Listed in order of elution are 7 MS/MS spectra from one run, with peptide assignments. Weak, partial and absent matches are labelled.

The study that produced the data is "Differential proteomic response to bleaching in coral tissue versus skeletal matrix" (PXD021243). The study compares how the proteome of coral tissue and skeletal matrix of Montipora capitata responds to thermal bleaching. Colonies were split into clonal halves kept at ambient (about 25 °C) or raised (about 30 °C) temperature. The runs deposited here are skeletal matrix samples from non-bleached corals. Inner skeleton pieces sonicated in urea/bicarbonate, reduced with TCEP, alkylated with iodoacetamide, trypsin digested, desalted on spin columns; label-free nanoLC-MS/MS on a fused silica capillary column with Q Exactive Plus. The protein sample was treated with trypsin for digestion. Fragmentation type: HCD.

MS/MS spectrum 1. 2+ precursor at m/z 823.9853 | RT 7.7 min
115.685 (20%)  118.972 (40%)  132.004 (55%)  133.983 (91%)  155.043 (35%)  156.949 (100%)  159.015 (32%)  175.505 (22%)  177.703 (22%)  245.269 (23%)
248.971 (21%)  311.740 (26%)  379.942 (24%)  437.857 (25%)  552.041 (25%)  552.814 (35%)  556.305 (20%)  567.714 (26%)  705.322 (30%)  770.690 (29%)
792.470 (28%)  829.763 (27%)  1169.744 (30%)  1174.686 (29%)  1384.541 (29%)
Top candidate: unassigned

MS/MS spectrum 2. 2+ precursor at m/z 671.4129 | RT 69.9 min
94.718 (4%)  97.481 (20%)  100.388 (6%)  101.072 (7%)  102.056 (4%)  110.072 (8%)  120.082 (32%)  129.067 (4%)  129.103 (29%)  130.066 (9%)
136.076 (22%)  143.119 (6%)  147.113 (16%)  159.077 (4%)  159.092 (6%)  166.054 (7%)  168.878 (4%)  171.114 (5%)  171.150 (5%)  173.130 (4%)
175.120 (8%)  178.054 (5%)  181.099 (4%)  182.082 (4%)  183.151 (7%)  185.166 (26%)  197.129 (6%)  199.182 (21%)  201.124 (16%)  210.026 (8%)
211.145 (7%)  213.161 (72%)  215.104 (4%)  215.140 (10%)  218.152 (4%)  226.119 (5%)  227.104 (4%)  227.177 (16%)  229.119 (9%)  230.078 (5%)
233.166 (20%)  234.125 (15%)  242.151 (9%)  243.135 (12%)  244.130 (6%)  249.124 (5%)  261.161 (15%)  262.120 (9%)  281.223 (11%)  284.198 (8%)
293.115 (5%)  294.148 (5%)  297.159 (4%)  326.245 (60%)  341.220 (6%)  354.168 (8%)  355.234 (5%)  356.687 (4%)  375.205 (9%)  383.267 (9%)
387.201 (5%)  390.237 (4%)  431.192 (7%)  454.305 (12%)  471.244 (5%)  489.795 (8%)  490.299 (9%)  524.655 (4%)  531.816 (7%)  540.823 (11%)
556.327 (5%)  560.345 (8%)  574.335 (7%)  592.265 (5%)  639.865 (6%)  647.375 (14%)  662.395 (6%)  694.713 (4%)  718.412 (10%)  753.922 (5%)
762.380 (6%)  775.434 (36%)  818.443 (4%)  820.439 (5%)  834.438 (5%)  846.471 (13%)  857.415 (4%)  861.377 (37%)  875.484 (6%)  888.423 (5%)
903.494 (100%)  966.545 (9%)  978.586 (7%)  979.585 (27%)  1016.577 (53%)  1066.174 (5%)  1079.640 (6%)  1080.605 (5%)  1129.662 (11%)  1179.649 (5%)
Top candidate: VLILGAGSAGITAAK (confidence 98%)
Mods: none
Molecular formula: C60H108N16O18
Mass error: +6.3 ppm
Bonds covered: 10 of 14
Peak identities: y1-H2O (129.103) | y1 (147.113) | a2 (185.166) | y2-NH3 (201.124) | b2 (213.161) | y2 (218.152) | int TAA-H2O (226.119) | int LGA (242.151) | int TAA (244.130) | int ILG (284.198) | b3 (326.245) | int ILGA (355.234) | y4 (390.237) | y13-H2O++ (556.327) | y6 (560.345) | y8 (718.412) | y9 (775.434) | y10 (846.471) | y11 (903.494) | y12 (1016.577) | y13 (1129.662)

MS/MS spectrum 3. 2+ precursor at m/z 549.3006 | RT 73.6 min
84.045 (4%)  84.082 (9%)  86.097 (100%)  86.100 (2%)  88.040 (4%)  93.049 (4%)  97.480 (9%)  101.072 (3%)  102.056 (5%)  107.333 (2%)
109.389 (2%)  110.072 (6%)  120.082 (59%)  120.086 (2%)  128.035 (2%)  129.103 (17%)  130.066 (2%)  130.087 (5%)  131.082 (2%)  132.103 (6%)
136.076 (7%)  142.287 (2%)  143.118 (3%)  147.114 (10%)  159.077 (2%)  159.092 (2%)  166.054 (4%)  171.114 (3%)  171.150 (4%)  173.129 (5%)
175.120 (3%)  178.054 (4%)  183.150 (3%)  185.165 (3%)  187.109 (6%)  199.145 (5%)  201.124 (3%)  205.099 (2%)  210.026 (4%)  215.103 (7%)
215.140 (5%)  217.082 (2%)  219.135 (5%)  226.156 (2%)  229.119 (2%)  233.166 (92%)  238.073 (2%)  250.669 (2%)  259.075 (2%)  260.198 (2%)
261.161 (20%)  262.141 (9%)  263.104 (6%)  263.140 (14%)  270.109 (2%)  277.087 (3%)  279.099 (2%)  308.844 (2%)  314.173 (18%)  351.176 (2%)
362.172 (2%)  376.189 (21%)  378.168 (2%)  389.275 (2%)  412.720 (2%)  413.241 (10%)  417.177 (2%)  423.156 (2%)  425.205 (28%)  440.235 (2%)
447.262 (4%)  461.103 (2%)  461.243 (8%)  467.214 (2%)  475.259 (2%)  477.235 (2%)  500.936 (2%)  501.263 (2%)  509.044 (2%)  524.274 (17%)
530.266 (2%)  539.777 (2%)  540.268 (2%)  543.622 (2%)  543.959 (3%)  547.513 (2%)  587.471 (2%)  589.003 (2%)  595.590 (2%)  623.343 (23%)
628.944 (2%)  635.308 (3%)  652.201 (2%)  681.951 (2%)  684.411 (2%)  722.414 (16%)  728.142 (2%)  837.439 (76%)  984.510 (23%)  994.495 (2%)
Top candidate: LFDVVVYDK (confidence 99%)
Mods: none
Molecular formula: C53H80N10O15
Mass error: +5.6 ppm
Bonds covered: 8 of 8
Peak identities: Imm-K-NH3 (84.082) | Imm-L/I (86.097) | Imm-D (88.040) | Imm-F (120.082) | y1-H2O (129.103) | y1-NH3 (130.087) | Imm-Y (136.076) | y1 (147.114) | int VV-CO (171.150) | int DV-CO (187.109) | int VV (199.145) | int DV (215.103) | a2 (233.166) | b2 (261.161) | y2 (262.141) | int FD (263.104) | int VY (263.140) | int YD (279.099) | int DVV (314.173) | int FDV (362.172) | b3 (376.189) | int VYD (378.168) | int DVVV (413.241) | y3 (425.205) | a4 (447.262) | int FDVV (461.243) | b4 (475.259) | int VVYD (477.235) | y4 (524.274) | y5 (623.343) | y6 (722.414) | y7 (837.439) | y8 (984.510)

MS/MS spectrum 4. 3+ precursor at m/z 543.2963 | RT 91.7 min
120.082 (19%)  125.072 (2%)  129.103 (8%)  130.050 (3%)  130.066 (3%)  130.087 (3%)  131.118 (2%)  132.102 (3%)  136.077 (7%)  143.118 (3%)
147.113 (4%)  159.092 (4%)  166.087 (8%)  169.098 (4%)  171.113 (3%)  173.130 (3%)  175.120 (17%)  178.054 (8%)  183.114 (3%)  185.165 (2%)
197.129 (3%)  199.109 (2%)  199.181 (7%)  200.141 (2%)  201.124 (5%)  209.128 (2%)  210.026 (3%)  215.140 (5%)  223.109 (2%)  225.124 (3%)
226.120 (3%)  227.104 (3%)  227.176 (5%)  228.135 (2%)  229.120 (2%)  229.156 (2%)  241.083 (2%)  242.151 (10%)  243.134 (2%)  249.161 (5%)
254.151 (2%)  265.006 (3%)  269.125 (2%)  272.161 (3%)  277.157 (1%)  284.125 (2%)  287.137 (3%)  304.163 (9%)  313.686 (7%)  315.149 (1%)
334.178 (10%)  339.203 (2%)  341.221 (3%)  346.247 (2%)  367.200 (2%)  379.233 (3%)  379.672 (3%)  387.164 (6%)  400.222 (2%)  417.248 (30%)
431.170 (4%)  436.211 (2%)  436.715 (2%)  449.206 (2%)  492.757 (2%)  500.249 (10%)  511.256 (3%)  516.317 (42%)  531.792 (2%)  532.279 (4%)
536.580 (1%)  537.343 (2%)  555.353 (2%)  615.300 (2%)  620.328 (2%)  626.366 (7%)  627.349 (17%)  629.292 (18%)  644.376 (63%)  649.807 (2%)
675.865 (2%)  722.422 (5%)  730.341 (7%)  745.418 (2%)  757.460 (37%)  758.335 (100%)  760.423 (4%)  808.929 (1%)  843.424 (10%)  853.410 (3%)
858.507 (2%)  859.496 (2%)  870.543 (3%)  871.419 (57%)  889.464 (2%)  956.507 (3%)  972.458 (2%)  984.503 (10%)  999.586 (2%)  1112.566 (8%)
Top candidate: NSEKDPSLLELVQR (confidence 90%)
Mods: none
Molecular formula: C69H118N20O25
Mass error: +5.7 ppm
Bonds covered: 4 of 13
Peak identities: int SL-CO (173.130) | y1 (175.120) | int SL-H2O (183.114) | int LL-CO (199.181) | int VQ-CO (200.141) | int SL (201.124) | int LE-CO (215.140) | int LE-H2O (225.124) | int LL (227.176) | int VQ (228.135) | int LE (243.134) | y5-H2O++ (313.686) | int LVQ (341.221) | y6++ (379.233) | b7++ (379.672) | b8++ (436.211) | b9++ (492.757) | y5-H2O (626.366) | y5-NH3 (627.349) | y5 (644.376) | a7 (730.341) | y6 (757.460) | b7 (758.335) | a8 (843.424) | b8-H2O (853.410) | y7 (870.543) | b8 (871.419) | a9 (956.507) | b9 (984.503)

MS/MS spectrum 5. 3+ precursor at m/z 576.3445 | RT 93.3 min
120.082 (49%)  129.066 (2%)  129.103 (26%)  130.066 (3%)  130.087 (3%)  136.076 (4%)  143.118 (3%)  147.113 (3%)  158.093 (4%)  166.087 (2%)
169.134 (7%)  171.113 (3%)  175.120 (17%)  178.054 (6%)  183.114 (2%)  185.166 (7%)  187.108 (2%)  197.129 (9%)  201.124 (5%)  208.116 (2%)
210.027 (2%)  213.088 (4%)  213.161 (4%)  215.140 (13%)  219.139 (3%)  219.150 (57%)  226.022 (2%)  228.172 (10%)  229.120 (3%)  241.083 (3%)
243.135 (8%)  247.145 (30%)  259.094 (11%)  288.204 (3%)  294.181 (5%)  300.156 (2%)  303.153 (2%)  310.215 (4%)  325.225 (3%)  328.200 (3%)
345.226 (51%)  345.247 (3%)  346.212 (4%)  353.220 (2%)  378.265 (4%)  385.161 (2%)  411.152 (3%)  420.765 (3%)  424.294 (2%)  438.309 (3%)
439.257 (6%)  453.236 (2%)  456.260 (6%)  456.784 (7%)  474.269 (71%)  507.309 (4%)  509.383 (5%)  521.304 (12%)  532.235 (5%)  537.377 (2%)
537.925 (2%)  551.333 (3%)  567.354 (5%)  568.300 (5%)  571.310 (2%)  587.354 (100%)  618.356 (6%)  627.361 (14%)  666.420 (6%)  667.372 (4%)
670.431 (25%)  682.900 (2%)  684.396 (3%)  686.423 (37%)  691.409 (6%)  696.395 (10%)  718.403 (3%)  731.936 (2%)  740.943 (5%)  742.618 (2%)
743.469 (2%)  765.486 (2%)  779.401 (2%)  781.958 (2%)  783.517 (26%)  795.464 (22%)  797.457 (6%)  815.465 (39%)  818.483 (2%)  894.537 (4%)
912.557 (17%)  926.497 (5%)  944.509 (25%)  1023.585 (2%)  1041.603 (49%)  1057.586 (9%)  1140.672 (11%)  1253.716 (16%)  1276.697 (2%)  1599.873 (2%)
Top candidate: YPLQLVVVEVKAPGSK (confidence 80%); something else (confidence 20%)
Peak identities: y1-H2O (129.103) | y1-NH3 (130.087) | Imm-Y (136.076) | y1 (147.113) | y6++ (294.181) | a3 (346.212) | y10++ (507.309) | y6 (587.354) | y7 (686.423) | b15-H2O++ (781.958) | y8-H2O (797.457) | y8 (815.465) | b8 (912.557) | b9-H2O (1023.585) | b9 (1041.603) | b10 (1140.672)

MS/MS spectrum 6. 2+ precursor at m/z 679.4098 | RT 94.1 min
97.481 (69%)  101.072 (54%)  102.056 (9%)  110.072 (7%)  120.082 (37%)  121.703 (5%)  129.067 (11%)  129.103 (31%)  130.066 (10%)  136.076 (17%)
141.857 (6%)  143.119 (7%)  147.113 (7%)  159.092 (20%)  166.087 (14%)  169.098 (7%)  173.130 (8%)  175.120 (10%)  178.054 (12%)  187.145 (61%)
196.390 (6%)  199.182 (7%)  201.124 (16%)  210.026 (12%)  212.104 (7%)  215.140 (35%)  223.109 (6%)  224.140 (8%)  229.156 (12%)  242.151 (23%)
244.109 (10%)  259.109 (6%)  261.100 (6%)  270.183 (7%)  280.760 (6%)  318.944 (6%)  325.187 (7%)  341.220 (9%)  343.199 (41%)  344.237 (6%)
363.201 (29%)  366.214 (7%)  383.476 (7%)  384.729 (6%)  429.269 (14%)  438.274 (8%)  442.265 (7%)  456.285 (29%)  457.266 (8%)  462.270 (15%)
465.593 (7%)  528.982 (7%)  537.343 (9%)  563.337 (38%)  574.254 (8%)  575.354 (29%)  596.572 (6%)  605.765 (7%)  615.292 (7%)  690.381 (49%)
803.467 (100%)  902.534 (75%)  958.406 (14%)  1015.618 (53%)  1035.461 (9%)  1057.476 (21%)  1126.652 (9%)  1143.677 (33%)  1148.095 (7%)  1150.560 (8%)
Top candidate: TLQLVLDLVTSR (confidence 99%)
Mods: none
Molecular formula: C60H108N16O19
Mass error: +5.4 ppm
Bonds covered: 9 of 11
Peak identities: Imm-Q (101.072) | int VT-CO (173.130) | y1 (175.120) | a2 (187.145) | int VT (201.124) | b2 (215.140) | int LQ (242.151) | b3-H2O (325.187) | int QLV (341.220) | b3 (343.199) | y3 (363.201) | b4-H2O (438.274) | b4 (456.285) | y4 (462.270) | b5-H2O (537.343) | y10-H2O++ (563.337) | y5 (575.354) | y6 (690.381) | y7 (803.467) | y8 (902.534) | y9 (1015.618) | y10-NH3 (1126.652) | y10 (1143.677)

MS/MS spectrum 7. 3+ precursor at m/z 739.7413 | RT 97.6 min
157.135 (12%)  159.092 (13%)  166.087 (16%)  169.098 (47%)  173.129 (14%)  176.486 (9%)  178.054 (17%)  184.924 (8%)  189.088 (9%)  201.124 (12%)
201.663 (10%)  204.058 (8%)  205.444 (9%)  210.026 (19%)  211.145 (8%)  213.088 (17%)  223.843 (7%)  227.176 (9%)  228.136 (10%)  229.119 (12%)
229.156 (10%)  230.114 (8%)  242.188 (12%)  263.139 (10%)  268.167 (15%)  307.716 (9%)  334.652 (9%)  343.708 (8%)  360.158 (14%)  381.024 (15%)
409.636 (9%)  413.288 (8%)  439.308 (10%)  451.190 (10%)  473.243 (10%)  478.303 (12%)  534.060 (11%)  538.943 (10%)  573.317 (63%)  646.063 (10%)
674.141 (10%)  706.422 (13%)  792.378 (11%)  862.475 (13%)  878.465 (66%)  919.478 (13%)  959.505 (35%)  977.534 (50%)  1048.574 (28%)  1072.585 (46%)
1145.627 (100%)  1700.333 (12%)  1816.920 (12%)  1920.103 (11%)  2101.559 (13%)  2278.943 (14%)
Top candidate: LKPFNPDFIPAVGDIDAFLK (confidence 90%)
Mods: none
Molecular formula: C107H161N23O28
Mass error: +6.3 ppm
Bonds covered: 8 of 19
Peak identities: int PA (169.098) | int DI-CO (201.124) | int IP (211.145) | int PD (213.088) | int AVG (228.136) | int DI (229.119) | b2 (242.188) | int PAV (268.167) | int PDF (360.158) | int PDFI (473.243) | y4 (478.303) | y11++ (573.317) | y6 (706.422) | y8 (878.465) | b8 (959.505) | y9 (977.534) | y10 (1048.574) | b9 (1072.585) | y11 (1145.627)